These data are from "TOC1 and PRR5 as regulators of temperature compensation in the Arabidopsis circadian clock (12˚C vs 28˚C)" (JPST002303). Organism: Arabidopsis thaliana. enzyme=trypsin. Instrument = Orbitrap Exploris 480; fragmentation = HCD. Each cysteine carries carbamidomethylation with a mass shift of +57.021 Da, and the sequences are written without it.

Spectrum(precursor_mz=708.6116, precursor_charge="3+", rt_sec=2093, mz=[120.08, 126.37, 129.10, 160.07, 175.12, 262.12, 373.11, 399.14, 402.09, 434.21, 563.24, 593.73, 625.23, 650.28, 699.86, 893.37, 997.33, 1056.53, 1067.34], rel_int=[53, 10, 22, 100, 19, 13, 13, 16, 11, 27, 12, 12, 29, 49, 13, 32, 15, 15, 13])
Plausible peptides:
- TCHPEPCDSFNESEAGMR, 0.90
Mods: only the fixed ones | Chemical formula: C84H126N26O33S3 | Calculated monoisotopic mass: 2122.8143 Da | Precursor mass error: -0.6 ppm | Share of listed intensity explained: 56% | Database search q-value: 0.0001 | Order taken from the database: T1-H3, P4-E5, P6-D8, S9-F10, N11-E12, S13-E14, A15-M17
Fragment assignments: 175.12: y1 +R | 434.21: y4 +AGM | 650.28: y6 +SE | 893.37: y8 +NE | 399.14: b3 +TCH | 625.23: b5 +PE | 997.33: b8 +PCD | 262.12: FN internal | 373.11: PCD internal | 120.08: imm F